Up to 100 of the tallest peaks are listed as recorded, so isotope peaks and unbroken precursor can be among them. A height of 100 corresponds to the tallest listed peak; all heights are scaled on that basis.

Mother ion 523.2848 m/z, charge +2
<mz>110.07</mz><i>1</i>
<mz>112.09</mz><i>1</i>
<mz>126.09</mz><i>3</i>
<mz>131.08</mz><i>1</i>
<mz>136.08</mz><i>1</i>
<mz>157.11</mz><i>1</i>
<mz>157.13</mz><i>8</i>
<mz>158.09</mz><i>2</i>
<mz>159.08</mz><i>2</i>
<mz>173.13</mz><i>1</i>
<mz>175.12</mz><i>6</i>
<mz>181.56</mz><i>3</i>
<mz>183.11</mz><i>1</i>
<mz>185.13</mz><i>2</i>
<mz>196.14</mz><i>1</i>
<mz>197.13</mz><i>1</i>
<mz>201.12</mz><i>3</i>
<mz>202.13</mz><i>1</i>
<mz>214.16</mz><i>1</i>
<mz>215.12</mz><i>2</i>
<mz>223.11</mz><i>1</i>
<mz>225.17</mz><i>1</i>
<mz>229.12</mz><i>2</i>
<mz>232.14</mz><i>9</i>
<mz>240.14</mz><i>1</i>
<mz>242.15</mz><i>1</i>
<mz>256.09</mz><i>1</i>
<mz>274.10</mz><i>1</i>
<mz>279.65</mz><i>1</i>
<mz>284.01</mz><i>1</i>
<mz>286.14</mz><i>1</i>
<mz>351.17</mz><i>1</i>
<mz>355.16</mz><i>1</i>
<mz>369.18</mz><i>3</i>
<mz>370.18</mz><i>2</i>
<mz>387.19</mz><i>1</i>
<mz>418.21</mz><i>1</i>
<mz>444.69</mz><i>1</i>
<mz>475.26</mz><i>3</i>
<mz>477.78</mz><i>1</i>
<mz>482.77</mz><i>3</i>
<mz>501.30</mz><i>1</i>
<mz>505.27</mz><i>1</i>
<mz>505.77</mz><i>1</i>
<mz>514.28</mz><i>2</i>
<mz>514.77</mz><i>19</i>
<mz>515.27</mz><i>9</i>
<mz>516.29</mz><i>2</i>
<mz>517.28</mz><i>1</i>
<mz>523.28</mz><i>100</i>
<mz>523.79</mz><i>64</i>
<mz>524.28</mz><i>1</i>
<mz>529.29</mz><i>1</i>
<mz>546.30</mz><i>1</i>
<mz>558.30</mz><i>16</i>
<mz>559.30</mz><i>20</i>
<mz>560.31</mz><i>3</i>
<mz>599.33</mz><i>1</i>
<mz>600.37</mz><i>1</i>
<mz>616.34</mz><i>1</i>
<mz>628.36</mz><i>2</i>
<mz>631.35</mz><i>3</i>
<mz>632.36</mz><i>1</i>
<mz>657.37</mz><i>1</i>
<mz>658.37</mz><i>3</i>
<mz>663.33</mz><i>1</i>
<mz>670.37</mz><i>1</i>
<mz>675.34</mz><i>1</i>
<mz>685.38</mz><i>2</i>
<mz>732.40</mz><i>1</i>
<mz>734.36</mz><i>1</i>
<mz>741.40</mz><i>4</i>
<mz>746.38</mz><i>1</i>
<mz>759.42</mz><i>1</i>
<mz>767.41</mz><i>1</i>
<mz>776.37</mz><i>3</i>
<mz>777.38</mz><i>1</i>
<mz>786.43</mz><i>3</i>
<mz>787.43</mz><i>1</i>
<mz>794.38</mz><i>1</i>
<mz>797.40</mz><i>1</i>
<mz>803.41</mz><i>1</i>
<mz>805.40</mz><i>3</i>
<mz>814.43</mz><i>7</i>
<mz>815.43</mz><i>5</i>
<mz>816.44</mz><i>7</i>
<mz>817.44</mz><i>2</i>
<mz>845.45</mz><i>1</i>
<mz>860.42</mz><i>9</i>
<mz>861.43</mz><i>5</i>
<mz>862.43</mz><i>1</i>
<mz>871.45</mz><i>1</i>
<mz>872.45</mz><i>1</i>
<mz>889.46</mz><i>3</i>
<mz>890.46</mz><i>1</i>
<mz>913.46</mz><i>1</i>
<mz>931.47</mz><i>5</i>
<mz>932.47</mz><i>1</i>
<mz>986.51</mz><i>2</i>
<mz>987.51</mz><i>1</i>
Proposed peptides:
#1 RLC(+57.02)VVGEGR | 99%
Modified residues: carbamidomethylation on C3 | Elemental formula: C42H76N16O13S | Matched intensity: 59% | Bond coverage: 8 of 8 | From protein: Actin-interacting protein 1 (AIP1, P46680) | Observed mass: 1044.555 Da | Order not fixed by the main ion series: none
Peak assignments: 175.12 y1, 232.14 y2, 418.21 y4, 517.28 y5, 616.34 y6, 776.37 y7, 889.46 y8, 529.29 b4, 628.36 b5, 685.38 b6, 814.43 b7, 871.45 b8, 157.11 y1-H2O, 158.09 y1-NH3, 215.12 y2-NH3, 797.40 b7-NH3, 501.30 a4, 600.37 a5, 786.43 a7, 514.28 prec-H2O 2+, 514.77 prec-NH3 2+, 523.28 prec 2+, 112.09 R-NH3 immonium, 515.27 prec-NH3 2+ iso1, 523.79 prec 2+ iso1, 524.28 prec 2+ iso2, 777.38 y7 iso1, 787.43 a7 iso1, 872.45 b8 iso1, 890.46 y8 iso1
Likely interfering peptide: LDGTVPSAQR, 2+, precursor 522.28. Ions: 229.12 b2, 286.14 b3, 387.19 b4, 558.30 y5, 657.37 y6, 815.43 y8

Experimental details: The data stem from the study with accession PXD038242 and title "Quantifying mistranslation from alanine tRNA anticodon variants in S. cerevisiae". The sample derives from Saccharomyces cerevisiae. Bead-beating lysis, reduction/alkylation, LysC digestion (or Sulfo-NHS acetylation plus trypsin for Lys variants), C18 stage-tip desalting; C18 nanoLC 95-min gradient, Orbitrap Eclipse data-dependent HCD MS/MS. Sample details: material: cells; medium: medium lacking leucine and uracil. Digested with trypsin. Fragmentation was carried out by HCD, with Orbitrap Eclipse as the instrument.